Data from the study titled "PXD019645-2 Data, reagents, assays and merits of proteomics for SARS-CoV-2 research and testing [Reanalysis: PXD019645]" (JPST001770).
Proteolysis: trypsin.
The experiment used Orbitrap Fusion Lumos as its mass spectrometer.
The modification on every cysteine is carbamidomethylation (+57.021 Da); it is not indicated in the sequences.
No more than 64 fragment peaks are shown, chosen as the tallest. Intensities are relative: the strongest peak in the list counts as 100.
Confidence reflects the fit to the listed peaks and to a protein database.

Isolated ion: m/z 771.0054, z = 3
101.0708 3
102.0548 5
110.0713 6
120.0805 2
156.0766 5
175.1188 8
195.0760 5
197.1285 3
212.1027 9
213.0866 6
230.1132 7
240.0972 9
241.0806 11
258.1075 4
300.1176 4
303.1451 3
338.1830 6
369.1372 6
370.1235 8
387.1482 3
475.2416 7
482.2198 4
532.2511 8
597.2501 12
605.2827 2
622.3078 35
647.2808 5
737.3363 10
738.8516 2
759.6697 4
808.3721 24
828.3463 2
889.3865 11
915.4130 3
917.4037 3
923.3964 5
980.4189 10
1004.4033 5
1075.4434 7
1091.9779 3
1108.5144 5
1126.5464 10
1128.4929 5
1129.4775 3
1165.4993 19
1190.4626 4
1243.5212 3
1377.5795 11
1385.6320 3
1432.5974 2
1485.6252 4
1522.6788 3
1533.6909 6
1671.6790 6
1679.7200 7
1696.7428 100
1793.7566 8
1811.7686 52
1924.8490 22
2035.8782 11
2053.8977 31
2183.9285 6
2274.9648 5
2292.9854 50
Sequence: QEEIDYRPDGGAGDADFHYR (confidence 0.99)
Molecular formula: C99H139N29O36
Precursor error: +0.3 ppm
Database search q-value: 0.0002
Measured neutral mass: 2309.994 Da
Residues the ladder does not order: P8-D9, G10-A12
Fragment annotation:
101.0708 3 a1
102.0548 5 imm. E
110.0713 6 imm. H
120.0805 2 imm. F
156.0766 5 none
175.1188 8 y1
195.0760 5 none
197.1285 3 none
212.1027 9 none
213.0866 6 internal PD
230.1132 7 a2
240.0972 9 b2-H2O
241.0806 11 b2-NH3
258.1075 4 b2
300.1176 4 none
303.1451 3 y4-NH3^2
338.1830 6 y2
369.1372 6 b3-H2O
370.1235 8 b3-NH3
387.1482 3 b3
475.2416 7 y3
482.2198 4 b4-H2O
532.2511 8 internal DYRP
597.2501 12 b5-H2O
605.2827 2 y4-NH3
622.3078 35 y4
647.2808 5 none
737.3363 10 y5
738.8516 2 none
759.6697 4 none
808.3721 24 y6
828.3463 2 none
889.3865 11 none
915.4130 3 none
917.4037 3 b7-NH3
923.3964 5 y7
980.4189 10 y8
1004.4033 5 none
1075.4434 7 none
1091.9779 3 y19^2
1108.5144 5 none
1126.5464 10 none
1128.4929 5 b9-H2O
1129.4775 3 b9-NH3
1165.4993 19 y11
1190.4626 4 none
1243.5212 3 b11-NH3
1377.5795 11 y13
1385.6320 3 none
1432.5974 2 none
1485.6252 4 b14-H2O
1522.6788 3 none
1533.6909 6 y14
1671.6790 6 b16-H2O
1679.7200 7 y15-NH3
1696.7428 100 y15
1793.7566 8 y16-H2O
1811.7686 52 y16
1924.8490 22 y17
2035.8782 11 y18-H2O
2053.8977 31 y18
2183.9285 6 none
2274.9648 5 none
2292.9854 50 none